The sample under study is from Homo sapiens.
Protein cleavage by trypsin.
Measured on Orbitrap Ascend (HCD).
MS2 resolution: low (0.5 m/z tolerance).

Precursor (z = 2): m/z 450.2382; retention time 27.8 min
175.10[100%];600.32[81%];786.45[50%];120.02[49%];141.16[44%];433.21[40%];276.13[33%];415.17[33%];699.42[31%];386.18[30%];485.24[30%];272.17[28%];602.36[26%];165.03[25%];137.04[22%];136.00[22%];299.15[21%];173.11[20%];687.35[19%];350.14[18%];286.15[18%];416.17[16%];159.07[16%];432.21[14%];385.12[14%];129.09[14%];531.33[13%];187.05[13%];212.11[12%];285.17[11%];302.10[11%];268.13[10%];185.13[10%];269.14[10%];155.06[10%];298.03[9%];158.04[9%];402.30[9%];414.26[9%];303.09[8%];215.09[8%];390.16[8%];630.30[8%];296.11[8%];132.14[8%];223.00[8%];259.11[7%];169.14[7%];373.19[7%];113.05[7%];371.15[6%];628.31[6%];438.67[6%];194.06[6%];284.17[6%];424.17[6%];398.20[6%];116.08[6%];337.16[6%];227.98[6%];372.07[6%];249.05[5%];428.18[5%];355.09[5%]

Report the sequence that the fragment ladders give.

The precursor has m/z 450.2382 and charge 2+, which gives a neutral mass of 898.462 Da.

y series | from C-terminus | start H2O + H+ (19.018):
y(n) 155.06: +136.04 = an open gap
y(n) 212.11: +57.05 = G
y(n) 299.15: +87.04 = S
y(n) 386.18: +87.03 = S
y(n) 485.24: +99.06 = V
y(n) 600.32: +115.08 = D
y(n) 786.45: +186.13 = W
Delta (MH+ - last y): 113.02 = L/I

The steps fix LWDVSSG{136.04}, where a mass stands for residues that they leave open. I and L are not distinguished.

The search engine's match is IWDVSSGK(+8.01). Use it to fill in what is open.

Gap 136.04 -> K(+8.01) (136.109)
Its calculated mass is 898.464 Da, and the precursor gives 898.462.

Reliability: 99%
Peak identities: 600.32 is y6, 786.45 is y7, 415.17 is b3, 386.18 is y4, 485.24 is y5, 272.17 is a2, 137.04 is y1-H2O, 299.15 is y3, 159.07 is imm W, 212.11 is y2, 155.06 is y1